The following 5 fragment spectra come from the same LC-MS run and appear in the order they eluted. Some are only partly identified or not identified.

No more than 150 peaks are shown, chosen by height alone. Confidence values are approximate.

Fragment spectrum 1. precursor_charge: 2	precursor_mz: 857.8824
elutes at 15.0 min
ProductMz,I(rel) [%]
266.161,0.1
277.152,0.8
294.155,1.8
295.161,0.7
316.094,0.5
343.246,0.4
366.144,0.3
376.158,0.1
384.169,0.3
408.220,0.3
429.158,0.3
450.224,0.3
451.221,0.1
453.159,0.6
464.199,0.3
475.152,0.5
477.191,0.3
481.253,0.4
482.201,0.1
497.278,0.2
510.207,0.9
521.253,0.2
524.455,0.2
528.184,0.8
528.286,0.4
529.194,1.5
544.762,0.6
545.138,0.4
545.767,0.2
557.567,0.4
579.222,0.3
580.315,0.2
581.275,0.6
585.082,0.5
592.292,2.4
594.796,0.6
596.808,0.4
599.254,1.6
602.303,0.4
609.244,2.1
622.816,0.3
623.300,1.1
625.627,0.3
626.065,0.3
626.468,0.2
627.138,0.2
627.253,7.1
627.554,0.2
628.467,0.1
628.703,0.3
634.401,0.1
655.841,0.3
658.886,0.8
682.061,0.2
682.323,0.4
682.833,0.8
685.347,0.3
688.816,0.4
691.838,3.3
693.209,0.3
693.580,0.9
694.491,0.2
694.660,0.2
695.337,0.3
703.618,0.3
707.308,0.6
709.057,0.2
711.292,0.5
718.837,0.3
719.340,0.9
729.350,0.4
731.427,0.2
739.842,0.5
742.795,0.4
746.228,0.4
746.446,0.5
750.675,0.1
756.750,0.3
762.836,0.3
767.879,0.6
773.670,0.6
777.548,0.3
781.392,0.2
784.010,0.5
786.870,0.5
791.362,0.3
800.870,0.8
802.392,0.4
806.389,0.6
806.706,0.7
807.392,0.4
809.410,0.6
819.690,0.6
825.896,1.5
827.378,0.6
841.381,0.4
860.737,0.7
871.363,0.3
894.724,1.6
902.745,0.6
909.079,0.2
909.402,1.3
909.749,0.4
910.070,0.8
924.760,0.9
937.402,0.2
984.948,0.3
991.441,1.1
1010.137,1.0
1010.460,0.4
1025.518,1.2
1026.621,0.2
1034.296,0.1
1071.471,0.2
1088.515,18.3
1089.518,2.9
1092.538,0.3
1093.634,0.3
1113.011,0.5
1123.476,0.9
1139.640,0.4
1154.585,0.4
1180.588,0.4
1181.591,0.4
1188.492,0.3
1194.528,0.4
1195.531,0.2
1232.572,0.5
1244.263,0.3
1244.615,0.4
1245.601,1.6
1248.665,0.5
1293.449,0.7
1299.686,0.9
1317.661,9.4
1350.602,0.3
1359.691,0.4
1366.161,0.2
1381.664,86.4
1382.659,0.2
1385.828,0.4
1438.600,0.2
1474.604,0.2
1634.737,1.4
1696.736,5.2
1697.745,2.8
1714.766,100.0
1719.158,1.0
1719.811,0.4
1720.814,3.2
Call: DW[Dioxidation]HGVPGQVDAAM[Oxidation]AGR
Estimated confidence: very low
Measured neutral mass: 1713.750 Da
Assigned peaks: y5 (521.253); y6 (592.292); y7 (707.308); y8 (806.389); y11 (1088.515); y11^2 (544.762); y13 (1244.615); y14 (1381.664); b4 (528.184); b5 (627.253); b10 (1123.476); b11 (1194.528); y6-CH4SO (528.286); y14-CH4SO (1317.661); y15-H2O^2 (791.362); b2-H2O (316.094); b5-H2O (609.244); a5 (599.254); precursor (1714.766); HGV internal (294.155); HGV internal+i (295.161); y8+i (807.392); y11+i (1089.518); b11+i (1195.531); y14+i (1382.659)

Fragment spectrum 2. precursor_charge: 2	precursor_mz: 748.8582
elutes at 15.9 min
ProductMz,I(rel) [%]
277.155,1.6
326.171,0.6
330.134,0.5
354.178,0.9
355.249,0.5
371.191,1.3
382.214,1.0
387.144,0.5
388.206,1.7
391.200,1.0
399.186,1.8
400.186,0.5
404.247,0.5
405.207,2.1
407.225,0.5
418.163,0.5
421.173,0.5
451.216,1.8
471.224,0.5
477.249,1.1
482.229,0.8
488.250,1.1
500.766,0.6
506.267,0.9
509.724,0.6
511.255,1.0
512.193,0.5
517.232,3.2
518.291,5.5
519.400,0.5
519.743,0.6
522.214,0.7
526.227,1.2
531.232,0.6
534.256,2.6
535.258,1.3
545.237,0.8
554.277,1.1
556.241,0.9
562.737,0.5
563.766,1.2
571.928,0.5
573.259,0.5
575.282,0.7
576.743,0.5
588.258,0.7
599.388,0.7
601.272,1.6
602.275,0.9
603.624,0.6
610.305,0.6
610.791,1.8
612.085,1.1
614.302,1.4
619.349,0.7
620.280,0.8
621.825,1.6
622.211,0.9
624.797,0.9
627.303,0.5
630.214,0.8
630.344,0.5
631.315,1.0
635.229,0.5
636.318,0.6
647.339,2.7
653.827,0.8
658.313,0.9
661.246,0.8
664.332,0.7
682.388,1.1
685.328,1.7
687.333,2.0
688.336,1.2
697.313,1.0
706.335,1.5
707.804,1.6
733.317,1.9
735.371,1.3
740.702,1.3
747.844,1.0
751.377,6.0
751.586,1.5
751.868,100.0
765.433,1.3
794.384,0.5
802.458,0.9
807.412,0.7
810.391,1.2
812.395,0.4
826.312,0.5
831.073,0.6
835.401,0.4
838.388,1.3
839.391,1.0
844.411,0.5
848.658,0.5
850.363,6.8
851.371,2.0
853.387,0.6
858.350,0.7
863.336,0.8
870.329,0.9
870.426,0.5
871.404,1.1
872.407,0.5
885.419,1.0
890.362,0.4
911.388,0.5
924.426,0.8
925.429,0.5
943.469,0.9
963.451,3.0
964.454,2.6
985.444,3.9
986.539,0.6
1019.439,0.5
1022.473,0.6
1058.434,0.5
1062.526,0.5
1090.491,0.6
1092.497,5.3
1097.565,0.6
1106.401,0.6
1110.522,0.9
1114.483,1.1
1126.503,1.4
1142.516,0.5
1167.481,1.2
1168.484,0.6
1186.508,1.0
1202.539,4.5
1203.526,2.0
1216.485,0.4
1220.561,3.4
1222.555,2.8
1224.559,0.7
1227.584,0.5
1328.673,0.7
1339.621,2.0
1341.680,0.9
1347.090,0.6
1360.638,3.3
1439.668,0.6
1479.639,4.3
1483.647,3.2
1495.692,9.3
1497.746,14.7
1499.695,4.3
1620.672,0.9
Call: YLQEIYNSN[Ammonia-loss]NQK
Estimated confidence: very low
Alternative assignments: YLQEIYN[Ammonia-loss]SNNQK (very low); YLQEIYNSNN[Ammonia-loss]QK (very low); YLQEIYNSNNQ[Ammonia-loss]K (very low)
Measured neutral mass: 1495.702 Da
Assigned peaks for the first candidate: y5 (573.259); y7 (850.363); y8 (963.451); y8^2 (482.229); y9 (1092.497); y10 (1220.561); y10^2 (610.791); b2 (277.155); b3 (405.207); b4 (534.256); b5 (647.339); b6 (810.391); b10 (1222.555); y5-NH3 (556.241); y10-H2O (1202.539); y10-NH3 (1203.526); y11-H2O^2 (658.313); b4-NH3 (517.232); b9-H2O (1090.491); a5 (619.349); b4+i (535.258); y7+i (851.371); y8+i (964.454)

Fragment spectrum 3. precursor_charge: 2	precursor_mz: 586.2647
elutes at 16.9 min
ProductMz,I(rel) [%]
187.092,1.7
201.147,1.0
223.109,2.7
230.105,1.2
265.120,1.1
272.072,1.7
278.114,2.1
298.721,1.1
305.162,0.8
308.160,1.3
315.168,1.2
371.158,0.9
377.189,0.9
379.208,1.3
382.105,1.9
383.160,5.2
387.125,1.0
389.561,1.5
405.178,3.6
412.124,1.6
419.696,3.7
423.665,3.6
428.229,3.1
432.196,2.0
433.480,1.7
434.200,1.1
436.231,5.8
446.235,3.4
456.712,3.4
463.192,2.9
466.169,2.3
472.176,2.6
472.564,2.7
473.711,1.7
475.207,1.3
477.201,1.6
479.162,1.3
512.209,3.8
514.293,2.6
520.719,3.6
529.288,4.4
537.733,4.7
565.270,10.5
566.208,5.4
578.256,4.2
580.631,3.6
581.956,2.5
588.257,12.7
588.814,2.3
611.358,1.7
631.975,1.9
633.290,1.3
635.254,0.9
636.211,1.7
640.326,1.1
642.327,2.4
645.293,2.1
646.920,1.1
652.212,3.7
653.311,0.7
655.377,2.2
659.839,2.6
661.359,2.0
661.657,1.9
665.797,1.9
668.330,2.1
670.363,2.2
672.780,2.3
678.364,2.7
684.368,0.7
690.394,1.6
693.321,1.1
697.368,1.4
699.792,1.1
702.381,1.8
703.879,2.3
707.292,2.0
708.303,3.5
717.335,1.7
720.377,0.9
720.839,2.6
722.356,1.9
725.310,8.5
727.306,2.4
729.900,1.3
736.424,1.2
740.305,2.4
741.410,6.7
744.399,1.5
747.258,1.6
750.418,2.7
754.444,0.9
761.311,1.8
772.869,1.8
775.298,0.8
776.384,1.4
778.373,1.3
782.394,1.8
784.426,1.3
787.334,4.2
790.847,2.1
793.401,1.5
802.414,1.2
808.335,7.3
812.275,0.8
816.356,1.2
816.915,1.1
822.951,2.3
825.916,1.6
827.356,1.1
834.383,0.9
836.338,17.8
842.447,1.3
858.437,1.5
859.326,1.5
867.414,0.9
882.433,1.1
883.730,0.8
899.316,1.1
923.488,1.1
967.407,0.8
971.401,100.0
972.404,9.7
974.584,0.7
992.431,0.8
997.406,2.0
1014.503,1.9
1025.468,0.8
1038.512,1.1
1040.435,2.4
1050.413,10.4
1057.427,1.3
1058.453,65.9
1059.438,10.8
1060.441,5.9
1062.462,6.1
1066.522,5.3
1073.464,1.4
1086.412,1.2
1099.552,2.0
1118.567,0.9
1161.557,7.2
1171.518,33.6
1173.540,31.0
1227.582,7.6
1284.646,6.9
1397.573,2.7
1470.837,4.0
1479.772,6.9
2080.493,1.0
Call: LSYT[Dehydrated]C[Carbamidomethyl]EGGFR
Estimated confidence: fairly high
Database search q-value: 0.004
Protein match: Complement factor H (CFH, P08603)
Measured neutral mass: 1170.515 Da
Assigned peaks: y3 (379.208); y4 (436.231); y5 (565.270); y6 (725.310); y7 (808.335); y8 (971.401); y9 (1058.453); b9 (997.406); y2-NH3 (305.162); y6-H2O (707.292); y8-H2O^2 (477.201); y9-H2O (1040.435); y9-H2O^2 (520.719); b7-H2O (775.298); precursor (1171.518); y8+i (972.404)

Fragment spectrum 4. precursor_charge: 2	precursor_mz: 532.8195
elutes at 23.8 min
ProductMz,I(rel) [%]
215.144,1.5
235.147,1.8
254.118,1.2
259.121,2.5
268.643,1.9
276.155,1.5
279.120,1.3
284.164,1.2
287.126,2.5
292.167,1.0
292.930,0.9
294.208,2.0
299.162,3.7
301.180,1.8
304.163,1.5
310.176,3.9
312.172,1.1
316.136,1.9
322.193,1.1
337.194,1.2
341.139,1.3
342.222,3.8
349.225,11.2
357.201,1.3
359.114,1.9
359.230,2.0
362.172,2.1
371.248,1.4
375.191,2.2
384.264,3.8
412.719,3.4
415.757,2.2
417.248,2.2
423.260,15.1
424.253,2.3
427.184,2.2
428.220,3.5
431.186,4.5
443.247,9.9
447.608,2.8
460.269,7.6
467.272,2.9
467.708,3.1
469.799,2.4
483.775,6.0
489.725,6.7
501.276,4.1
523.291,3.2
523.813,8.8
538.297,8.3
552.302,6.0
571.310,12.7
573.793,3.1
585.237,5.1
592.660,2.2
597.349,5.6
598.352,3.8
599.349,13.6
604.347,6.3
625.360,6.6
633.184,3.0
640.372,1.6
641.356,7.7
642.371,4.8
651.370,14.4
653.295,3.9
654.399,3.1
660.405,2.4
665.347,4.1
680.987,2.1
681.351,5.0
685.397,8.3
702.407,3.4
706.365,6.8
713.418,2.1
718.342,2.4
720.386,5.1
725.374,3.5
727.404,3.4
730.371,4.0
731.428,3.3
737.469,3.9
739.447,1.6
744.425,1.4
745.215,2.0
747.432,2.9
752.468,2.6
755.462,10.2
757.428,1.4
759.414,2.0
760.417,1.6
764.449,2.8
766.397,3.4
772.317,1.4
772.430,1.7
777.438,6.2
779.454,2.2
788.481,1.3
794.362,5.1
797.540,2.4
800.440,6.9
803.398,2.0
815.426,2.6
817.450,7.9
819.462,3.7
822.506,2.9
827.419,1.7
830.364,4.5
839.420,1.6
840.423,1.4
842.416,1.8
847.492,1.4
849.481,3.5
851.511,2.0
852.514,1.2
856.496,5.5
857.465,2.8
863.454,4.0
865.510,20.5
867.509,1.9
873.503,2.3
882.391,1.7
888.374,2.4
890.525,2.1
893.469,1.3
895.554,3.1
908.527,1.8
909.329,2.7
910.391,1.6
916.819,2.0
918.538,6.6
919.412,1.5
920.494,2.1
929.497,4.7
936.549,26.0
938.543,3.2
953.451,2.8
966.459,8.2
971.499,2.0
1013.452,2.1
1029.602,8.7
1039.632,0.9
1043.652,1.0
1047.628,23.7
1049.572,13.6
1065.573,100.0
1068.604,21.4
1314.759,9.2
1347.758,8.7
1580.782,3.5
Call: KATLLDIYK
Estimated confidence: high
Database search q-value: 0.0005
Protein match: Complement C5 (C5, P01031)
Measured neutral mass: 1063.624 Da
Cleavage: one end was not made by the enzyme
Assigned peaks: y2 (310.176); y3 (423.260); y4 (538.297); y5 (651.370); y6 (764.449); y7 (865.510); y8 (936.549); b6 (642.371); b7 (755.462); b8 (918.538); y2-H2O (292.167); y6-NH3 (747.432); y7-H2O (847.492); y7-H2O^2 (424.253); y8-NH3^2 (460.269); b3-NH3 (284.164); b6-NH3 (625.360); b7-H2O (737.469); precursor-H2O^2 (523.813); TLLD internal (443.247)

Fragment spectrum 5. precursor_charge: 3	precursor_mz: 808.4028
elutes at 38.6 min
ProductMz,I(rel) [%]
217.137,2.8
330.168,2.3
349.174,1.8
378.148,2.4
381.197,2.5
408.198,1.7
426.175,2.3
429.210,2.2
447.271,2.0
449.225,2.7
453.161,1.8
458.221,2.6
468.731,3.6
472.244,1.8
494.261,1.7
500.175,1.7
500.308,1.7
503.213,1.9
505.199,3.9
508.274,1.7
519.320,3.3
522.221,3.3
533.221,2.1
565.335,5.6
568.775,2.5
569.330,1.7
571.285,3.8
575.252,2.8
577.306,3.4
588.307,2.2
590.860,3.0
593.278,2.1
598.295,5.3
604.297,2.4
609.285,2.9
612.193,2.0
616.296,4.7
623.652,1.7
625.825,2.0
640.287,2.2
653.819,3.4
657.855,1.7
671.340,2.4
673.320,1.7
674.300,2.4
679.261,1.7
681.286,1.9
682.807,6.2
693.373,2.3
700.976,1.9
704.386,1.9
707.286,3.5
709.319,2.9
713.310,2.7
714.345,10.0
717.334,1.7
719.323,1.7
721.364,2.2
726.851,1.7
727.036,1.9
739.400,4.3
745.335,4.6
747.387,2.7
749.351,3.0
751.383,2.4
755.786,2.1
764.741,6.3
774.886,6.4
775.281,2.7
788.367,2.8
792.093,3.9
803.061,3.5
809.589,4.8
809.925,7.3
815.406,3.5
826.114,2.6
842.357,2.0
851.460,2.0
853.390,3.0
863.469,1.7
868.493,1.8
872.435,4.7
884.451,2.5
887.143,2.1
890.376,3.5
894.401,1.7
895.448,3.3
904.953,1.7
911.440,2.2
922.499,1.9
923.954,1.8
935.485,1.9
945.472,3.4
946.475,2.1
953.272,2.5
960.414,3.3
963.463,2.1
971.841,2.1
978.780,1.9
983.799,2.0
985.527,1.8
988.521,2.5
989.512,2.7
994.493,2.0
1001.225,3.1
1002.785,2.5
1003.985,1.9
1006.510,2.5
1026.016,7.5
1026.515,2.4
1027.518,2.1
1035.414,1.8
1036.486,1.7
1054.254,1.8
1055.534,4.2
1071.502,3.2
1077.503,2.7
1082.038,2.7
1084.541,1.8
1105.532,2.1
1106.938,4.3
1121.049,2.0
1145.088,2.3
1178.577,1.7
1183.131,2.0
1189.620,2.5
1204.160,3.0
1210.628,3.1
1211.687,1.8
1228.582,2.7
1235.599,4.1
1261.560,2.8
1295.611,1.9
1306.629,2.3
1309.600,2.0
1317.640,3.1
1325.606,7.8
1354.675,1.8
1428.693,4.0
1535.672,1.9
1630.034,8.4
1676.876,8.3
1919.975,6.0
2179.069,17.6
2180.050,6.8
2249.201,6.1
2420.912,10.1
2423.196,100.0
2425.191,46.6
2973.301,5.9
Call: MLEEIMKYEASILTHD[Carbamidomethyl]SSIR
Estimated confidence: very low
Alternative assignments: MLEEIMKYEASILTH[Carbamidomethyl]DSSIR (very low); MLEEIMKYE[Carbamidomethyl]ASILTHDSSIR (very low)
Measured neutral mass: 2422.187 Da
Assigned peaks for the first candidate: y7 (872.435); y13^2 (774.886); y14 (1676.876); y18 (2179.069); b4 (503.213); b5 (616.296); b11 (1325.606); b15^2 (895.448); b5-H2O (598.295); b7-H2O^2 (429.210); a2 (217.137); a5 (588.307); precursor (2423.196)

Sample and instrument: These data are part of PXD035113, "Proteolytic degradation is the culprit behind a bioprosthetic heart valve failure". The sample was taken from Homo sapiens. The peptides result from digestion with trypsin. What were the spectra measured on? maXis.